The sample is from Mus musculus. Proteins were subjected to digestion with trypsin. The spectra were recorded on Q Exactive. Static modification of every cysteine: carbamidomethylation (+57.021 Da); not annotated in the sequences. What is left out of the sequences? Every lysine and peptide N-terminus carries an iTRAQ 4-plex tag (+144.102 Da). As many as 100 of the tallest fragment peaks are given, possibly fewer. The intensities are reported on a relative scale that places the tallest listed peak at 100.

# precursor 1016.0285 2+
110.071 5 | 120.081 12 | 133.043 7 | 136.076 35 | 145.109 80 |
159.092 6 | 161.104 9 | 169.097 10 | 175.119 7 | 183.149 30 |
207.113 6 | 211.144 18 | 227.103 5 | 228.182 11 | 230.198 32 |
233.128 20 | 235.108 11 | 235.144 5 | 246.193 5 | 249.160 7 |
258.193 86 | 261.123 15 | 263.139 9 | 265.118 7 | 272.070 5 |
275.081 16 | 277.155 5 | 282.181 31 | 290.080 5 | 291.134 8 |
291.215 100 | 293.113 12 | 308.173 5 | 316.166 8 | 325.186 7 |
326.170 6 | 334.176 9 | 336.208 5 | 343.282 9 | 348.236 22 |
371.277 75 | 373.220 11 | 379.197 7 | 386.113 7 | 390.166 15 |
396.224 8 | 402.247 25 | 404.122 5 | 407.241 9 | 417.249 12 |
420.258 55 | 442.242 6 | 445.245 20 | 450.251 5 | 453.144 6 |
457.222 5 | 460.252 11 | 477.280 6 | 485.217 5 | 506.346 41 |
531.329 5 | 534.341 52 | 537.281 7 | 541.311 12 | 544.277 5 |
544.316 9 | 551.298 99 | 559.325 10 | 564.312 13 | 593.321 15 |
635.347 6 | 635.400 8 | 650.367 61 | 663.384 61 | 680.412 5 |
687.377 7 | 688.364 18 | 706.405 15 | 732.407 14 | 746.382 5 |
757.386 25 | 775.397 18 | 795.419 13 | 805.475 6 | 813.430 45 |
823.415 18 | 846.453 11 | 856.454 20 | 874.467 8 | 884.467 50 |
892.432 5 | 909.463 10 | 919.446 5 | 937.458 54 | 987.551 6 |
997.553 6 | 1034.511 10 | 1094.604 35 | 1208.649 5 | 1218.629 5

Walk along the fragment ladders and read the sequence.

With a charge of 2+, the precursor at m/z 1016.0285 amounts to 2030.042 Da as a neutral molecule.

y-ion series, C-terminus onward, starting at 19.018 (water plus a proton):
y1 291.215: +272.197 = K(+144.10)
y2 420.258: +129.043 = E
y3 551.298: +131.040 = M
y4 650.367: +99.069 = V
y5 813.430: +163.063 = Y
y6 884.467: +71.037 = A
y7 997.553: +113.086 = L/I
y8 1094.604: +97.051 = P
y9 1208.649: +114.045 = N
From the last y ion to the whole peptide (MH+): 822.40 = an unread stretch

The b series is read from the N-terminus and starts from a proton (1.007):
b1 258.193: +257.186 = L/I with the terminal +144.10
b2 371.277: +113.084 = L/I
b3 534.341: +163.064 = Y
b4 663.384: +129.043 = E
b5 823.415: +160.031 = C(+57.02)
b6 937.458: +114.043 = N
b7 1034.511: +97.053 = P
b9 1218.629: +184.118 = a gap that may be A + L/I (this step gives no order)

The peptide in the match is LLYECNPIAYVMEK, at 2030.046 Da by calculation. Note that the steps do not separate L from I.

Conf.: 99%
Labelled peaks:
y1 291.22
y2 420.26
y3 551.30
y4 650.37
y5 813.43
y6 884.47
y7 997.55
y8 1094.60
y9 1208.65
b1 258.19
b2 371.28
b3 534.34
b4 663.38
b5 823.42
b6 937.46
b7 1034.51
b9 1218.63
y2-H2O 402.25
y5-H2O 795.42
b6-H2O 919.45
a1 230.20
a2 343.28
a3 506.35
a6 909.46
int PI-CO 183.15
int AY-CO 207.11
int PI 211.14
int AY 235.11
int YV-CO 235.14
int LY-CO 249.16
int YV 263.14
int YE-CO 265.12
int EC-H2O 272.07
int CN 275.08
int LY 277.16
int PIA 282.18
int EC 290.08
int YE 293.11
int NPI 325.19
int AYV 334.18
int ECN-H2O 386.11
int NPIA 396.22
int ECN 404.12
int PIAY 445.25
int YEC 453.14
int CNPI 485.22
int PIAYV 544.32
immonium C(cam) 133.04
immonium Y 136.08
tag ion 145.11